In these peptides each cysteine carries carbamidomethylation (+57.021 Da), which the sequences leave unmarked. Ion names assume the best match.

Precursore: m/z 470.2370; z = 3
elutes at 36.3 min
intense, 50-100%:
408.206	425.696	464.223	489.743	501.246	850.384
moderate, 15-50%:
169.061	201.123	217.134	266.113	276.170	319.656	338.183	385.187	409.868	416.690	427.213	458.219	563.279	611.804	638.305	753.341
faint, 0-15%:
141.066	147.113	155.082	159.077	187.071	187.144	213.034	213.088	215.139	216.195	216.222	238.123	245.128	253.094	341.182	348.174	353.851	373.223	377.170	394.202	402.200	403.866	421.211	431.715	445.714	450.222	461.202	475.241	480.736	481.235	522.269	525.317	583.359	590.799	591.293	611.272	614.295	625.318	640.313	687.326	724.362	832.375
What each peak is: {"y1": 147.11, "y4": 525.32, "y8++": 522.27, "y9++": 590.80, "y9+++": 394.20, "a2": 201.12, "a3": 338.18}
Assignment: DLHDQFQHQLK
Certainty: 90%
Modified residues: none | Calculated mass: 1407.6895 Da | From protein: Vacuolar protein sorting-associated protein 11 homolog (VPS11, Q24K07) | Protein positions: 879-889 | Precursor neutral mass: 1407.689 Da | Residues the ladder does not order: D1-L2, D4-Q7, H8-L10

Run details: The sample comes from Bos taurus. Sample conditions: material: testes parenchyma. The peptides come from proteins digested with trypsin. The instrument in this experiment was Q Exactive; ions were fragmented by HCD.